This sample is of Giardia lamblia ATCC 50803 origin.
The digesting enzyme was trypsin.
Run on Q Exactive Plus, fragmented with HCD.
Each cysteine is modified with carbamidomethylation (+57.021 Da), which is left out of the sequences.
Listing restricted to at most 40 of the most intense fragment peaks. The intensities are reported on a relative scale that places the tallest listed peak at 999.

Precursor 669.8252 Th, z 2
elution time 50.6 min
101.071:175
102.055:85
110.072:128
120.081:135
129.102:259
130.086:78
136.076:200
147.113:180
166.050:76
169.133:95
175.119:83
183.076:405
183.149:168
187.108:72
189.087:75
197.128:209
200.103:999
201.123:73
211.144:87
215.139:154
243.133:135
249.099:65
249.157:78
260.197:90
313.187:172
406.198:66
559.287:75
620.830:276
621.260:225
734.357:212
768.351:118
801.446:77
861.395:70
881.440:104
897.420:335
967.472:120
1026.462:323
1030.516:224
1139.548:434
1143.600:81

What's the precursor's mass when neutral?
First m/z − 1.00728, then × 2: 1337.636 Da.

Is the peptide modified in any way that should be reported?
Nope.

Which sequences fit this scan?
AQLEYLSEEEK - 99%

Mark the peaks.
| m/z | ion |
|---|---|
| 101.071 | imm Q |
| 102.055 | imm E |
| 129.102 | y_1-H2O+ |
| 130.086 | y_1-NH3+ |
| 136.076 | imm Y |
| 147.113 | y_1+ |
| 183.076 | b_2-NH3+ |
| 200.103 | b_2+ |
| 201.123 | LS internal |
| 215.139 | LE-CO internal |
| 243.133 | LE internal |
| 313.187 | b_3+ |
| 406.198 | LEY internal |
| 734.357 | y_6+ |
| 897.420 | y_7+ |
| 1026.462 | y_8+ |
| 1139.548 | y_9+ |

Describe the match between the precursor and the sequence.
Error +0.6 ppm vs. calculated m/z 669.8248.

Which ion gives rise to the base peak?
m/z 200.103 represents b_2+, namely the first 2 residues (AQ), charge 1+.